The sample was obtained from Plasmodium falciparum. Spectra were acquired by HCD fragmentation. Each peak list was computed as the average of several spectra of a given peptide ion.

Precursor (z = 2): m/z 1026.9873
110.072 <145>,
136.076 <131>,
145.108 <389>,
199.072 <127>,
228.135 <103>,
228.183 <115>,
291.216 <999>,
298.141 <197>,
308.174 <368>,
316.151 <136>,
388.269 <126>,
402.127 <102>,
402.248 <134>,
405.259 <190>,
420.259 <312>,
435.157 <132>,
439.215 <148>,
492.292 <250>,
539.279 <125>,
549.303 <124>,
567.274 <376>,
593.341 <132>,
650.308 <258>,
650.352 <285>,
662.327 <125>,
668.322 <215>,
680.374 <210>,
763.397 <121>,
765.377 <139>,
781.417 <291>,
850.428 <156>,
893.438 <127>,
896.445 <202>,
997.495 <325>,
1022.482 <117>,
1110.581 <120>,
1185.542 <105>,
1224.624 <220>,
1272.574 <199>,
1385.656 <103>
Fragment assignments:
291.216	y1 +K[iTRAQ4plex]
420.259	y2 +E
549.303	y3 +E
650.352	y4 +T
765.377	y5 +D
893.438	y6 +Q
1022.482	y7 +E
1185.542	y8 +Y
1272.574	y9 +S
1385.656	y10 +L
308.174	b1 +[iTRAQ4plex]-Y
439.215	b2 +M
567.274	b3 +Q
668.322	b4 +T
402.248	y2-H2O
650.308	b4-H2O
763.397	b5-H2O
850.428	b6-H2O
539.279	a3
136.076	immonium Y
145.108	cleaved tag
Peptide call: [iTRAQ4plex]-YMQTLSYEQDTEEK[iTRAQ4plex]
Confidence in the match: 0.99
Modified residues: an iTRAQ 4-plex tag on the N-terminus and an iTRAQ 4-plex tag on K14
Theoretical neutral mass: 2051.9601 Da
Cleavages seen: 13 of 13
Order not fixed by the main ion series: none